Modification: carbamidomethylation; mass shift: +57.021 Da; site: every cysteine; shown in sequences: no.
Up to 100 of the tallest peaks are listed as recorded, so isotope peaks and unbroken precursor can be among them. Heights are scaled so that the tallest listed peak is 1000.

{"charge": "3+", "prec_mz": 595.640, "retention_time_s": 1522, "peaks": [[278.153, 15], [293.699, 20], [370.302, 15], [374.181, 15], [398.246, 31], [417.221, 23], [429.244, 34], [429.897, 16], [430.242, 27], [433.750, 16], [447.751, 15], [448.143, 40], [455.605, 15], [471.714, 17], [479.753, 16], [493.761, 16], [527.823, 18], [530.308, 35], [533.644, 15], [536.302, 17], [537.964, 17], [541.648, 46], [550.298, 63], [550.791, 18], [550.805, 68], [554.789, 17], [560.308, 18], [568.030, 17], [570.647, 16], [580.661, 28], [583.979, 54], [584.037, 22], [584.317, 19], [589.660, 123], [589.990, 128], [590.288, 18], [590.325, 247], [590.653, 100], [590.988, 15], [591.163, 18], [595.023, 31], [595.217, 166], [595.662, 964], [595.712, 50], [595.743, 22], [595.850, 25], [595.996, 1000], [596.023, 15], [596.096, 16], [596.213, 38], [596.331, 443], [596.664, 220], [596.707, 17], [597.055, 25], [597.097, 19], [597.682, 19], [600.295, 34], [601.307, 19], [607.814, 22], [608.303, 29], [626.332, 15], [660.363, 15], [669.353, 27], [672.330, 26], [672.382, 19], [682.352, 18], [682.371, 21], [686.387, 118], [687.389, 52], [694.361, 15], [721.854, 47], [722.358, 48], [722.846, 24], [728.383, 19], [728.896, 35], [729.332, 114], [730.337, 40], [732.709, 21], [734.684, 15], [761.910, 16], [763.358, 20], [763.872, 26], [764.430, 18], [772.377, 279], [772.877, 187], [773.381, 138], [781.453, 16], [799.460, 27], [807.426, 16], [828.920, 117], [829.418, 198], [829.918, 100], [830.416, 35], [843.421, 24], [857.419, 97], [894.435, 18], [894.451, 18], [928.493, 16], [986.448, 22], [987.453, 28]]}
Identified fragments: y12²⁺ (772.377), precursor-H2O³⁺ M+2 (590.325), y13²⁺ M+1 (829.418), y12²⁺ M+1 (772.877), y12²⁺ M+2 (773.381), precursor-H2O³⁺ M+1 (589.990), precursor-H2O³⁺ (589.660), b6 (686.387), y13²⁺ (828.920), y5 (729.332), precursor-H2O³⁺ M+3 (590.653), y13²⁺ M+2 (829.918), y6 (857.419), y8²⁺ M+1 (550.805), y8²⁺ (550.298), b6 M+1 (687.389), y11²⁺ M+1 (722.358), y11²⁺ (721.854), y5 M+1 (730.337), b12²⁺ (728.896), y13²⁺ M+3 (830.416), y4 (600.295), b6-NH3 (669.353), b7 (799.460), y10²⁺ (672.330), y12-NH3²⁺ (763.872), y7 (986.448), y9²⁺ (607.814), y12-H2O²⁺ (763.358), y4 M+1 (601.307), y8²⁺ M+1 (550.791), b8 (928.493), b7-H2O (781.453)
Match: KLTVEDLEKERDFY - high, 99%
Theoretical neutral mass: 1783.8992 Da
Explained intensity: 39%
Cleavages seen: 11 of 13
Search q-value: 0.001
Precursor neutral mass: 1783.898 Da

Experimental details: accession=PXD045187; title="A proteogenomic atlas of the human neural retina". The material is from Homo sapiens. Proteogenomic atlas of the healthy human neural retina, combining long-read RNA sequencing, whole-genome sequencing and shotgun proteomics to find novel transcript and protein isoforms. Neural retina from three donors without visual impairment was digested with several proteases to maximise coverage and searched against a custom database of predicted novel open reading frames. Retina homogenised, reduced/alkylated, in-solution digestion with trypsin, chymotrypsin or LysC+AspN; Evosep One C18 (30 samples/day), timsTOF Pro 2, positive mode dda-PASEF. Sample conditions: material: neural retina; clinical group: healthy (no visual impairment). Protease for the digest: chymotrypsin. The experiment used timsTOF Pro 2 as its mass spectrometer.